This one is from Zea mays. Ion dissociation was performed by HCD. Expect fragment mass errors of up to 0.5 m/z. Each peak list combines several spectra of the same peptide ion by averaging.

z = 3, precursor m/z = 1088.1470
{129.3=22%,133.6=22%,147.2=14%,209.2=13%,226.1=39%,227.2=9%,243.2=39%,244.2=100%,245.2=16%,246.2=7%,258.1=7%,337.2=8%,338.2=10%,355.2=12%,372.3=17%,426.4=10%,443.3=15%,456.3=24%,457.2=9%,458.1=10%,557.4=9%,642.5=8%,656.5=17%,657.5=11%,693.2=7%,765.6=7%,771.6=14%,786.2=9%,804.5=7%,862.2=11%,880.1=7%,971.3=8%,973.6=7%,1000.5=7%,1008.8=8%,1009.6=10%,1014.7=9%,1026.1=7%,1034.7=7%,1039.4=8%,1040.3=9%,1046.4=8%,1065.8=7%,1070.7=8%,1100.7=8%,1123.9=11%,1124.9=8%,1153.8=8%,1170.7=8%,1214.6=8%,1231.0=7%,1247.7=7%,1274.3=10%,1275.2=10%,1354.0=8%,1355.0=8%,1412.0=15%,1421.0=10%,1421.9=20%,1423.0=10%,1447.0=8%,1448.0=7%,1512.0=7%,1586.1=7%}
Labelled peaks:
mz,ion
147.2,y1+
244.2,y2+
456.3,y4+
656.5,y6+
1100.7,y10+
1214.6,y11+
1008.8,y18++
1123.9,y20++
1354.0,y24++
243.2,b2+
372.3,b3+
443.3,b4+
557.4,b5+
804.5,b7+
1247.7,b11+
355.2,b3-NH3+
226.1,b2-NH3+ or y2-H2O+
771.6,y7+ or b13++
457.2,y4+ iso1
Candidate peptides:
- NQEANC(cam)SNVDDMYHGLTVNSEIDSLPDPK	0.99
Molecular formula: C134H208N38O53S2
Monoisotopic mass: 3261.4190 Da
Share of listed intensity explained: 46%
Order not fixed by the main ion series: N1-Q2, C6-S7, N8-V9, M12-V18, S20-D23, S24-L25, P26-D27